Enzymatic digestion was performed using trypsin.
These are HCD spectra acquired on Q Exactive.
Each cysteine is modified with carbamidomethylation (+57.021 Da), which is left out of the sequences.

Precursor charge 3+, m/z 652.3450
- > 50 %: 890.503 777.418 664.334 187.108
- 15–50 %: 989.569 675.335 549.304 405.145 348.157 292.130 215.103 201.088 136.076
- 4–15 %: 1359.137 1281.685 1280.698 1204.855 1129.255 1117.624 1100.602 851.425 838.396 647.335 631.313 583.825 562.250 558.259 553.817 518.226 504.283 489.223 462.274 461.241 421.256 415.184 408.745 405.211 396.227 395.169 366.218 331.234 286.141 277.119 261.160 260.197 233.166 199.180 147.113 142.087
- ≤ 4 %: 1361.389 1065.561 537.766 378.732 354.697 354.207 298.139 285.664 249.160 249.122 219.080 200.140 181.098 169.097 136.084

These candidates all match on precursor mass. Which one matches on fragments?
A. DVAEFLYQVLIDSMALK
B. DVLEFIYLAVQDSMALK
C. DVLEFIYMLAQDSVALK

(A)
Matching b and y ions: 17 for A, 7 for B and 4 for C.

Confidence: 0.99
Fragment matches: 147.113 y1, 260.197 y2, 331.234 y3, 462.274 y4, 549.304 y5, 664.334 y6, 777.418 y7, 890.503 y8, 989.569 y9, 1117.624 y10, 1280.698 y11, 215.103 b2, 286.141 b3, 415.184 b4, 562.250 b5, 675.335 b6, 838.396 b7, 1100.602 y10-17, 187.108 a2, 201.088 AE internal, 219.080 SM internal, 233.166 FL-28 internal, 249.122 EF-28 internal, 261.160 FL internal, 277.119 EF internal, 292.130 YQ internal, 348.157 AEF internal, 405.145 DSMA internal, 405.211 LYQ internal, 461.241 AEFL internal, 504.283 LYQV internal, 136.076 imm(Y)